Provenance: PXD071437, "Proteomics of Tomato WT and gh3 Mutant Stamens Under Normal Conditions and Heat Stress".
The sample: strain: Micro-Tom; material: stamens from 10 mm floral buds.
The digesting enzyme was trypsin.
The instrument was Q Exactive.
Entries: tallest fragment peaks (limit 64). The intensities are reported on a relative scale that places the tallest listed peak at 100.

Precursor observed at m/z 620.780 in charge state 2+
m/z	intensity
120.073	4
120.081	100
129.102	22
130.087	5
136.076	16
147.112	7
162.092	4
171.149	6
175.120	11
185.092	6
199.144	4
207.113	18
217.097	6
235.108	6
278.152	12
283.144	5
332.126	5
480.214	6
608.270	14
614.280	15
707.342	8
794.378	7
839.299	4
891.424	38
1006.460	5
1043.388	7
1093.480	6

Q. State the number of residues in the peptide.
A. It has 11 residues.

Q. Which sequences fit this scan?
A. FSDPSVQSDMK - very high

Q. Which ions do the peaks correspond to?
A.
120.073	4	n/a
120.081	100	Imm-F
129.102	22	y(1)-H2O
130.087	5	y(1)-NH3
136.076	16	n/a
147.112	7	y(1)
162.092	4	n/a
171.149	6	n/a
175.120	11	n/a
185.092	6	int. PS
199.144	4	n/a
207.113	18	a(2)
217.097	6	b(2)-H2O
235.108	6	b(2)
278.152	12	y(2)
283.144	5	n/a
332.126	5	b(3)-H2O
480.214	6	y(4)
608.270	14	y(5)
614.280	15	int. PSVQSD
707.342	8	y(6)
794.378	7	y(7)
839.299	4	n/a
891.424	38	y(8)
1006.460	5	y(9)
1043.388	7	n/a
1093.480	6	y(10)

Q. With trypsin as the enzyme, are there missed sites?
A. Zero.

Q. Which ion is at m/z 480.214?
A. The peak at m/z 480.214 belongs to y(4), i.e. the last 4 residues (SDMK), charge 1+.

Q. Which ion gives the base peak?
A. m/z 120.081 is assigned as Imm-F, that is, the immonium ion of phenylalanine.

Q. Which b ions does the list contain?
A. b2.